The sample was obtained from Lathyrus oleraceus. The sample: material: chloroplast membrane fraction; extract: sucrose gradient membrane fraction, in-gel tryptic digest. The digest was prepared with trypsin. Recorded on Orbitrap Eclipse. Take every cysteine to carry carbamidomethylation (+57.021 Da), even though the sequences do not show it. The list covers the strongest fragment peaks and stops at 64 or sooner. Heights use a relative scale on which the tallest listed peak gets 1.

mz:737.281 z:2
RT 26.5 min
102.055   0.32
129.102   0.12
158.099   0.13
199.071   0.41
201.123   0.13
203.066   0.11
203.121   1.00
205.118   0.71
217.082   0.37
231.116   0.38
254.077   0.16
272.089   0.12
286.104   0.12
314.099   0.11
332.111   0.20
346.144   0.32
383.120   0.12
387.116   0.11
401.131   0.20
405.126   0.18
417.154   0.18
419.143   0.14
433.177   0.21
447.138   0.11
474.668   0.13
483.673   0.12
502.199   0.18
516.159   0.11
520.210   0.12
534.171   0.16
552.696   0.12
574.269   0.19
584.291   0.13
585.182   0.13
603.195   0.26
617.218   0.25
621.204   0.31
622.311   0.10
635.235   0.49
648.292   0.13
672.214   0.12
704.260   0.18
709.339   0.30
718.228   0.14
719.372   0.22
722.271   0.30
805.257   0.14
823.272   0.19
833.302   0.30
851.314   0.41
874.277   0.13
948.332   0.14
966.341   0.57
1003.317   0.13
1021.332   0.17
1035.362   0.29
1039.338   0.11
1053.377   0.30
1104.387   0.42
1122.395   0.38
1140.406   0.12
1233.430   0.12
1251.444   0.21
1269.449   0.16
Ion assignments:
immonium E	102.055
internal-SE-H2O	199.071
internal-DS	203.066
a2+	203.121
y2+	205.118
internal-SE	217.082
b2+	231.116
internal-DSE-H2O	314.099
internal-DSE	332.111
b3+	346.144
internal-DSSD	405.126
internal-SDSE	419.143
b4+	433.177
internal-DSED	447.138
b5-H2O+	502.199
b5+	520.210
b6+	635.235
b7-H2O+	704.260
b7+	722.271
b8-H2O+	833.302
b8+	851.314
b9-H2O+	948.332
b9+	966.341
b10-H2O+	1035.362
b10+	1053.377
b11-H2O+	1122.395
b11+	1140.406
b12-H2O+	1251.444
b12+	1269.449
Peptide: MVDSSDSEDSSEVS [0.99]
Mods: none; Calculated monoisotopic mass: 1472.5461 Da; Bond coverage: 11 of 13; Source protein: Armadillo-like repeats domain-containing protein (KIW84_063209, A0A9D4W7Y8); Location: 317-330; Protein's organism: Pisum sativum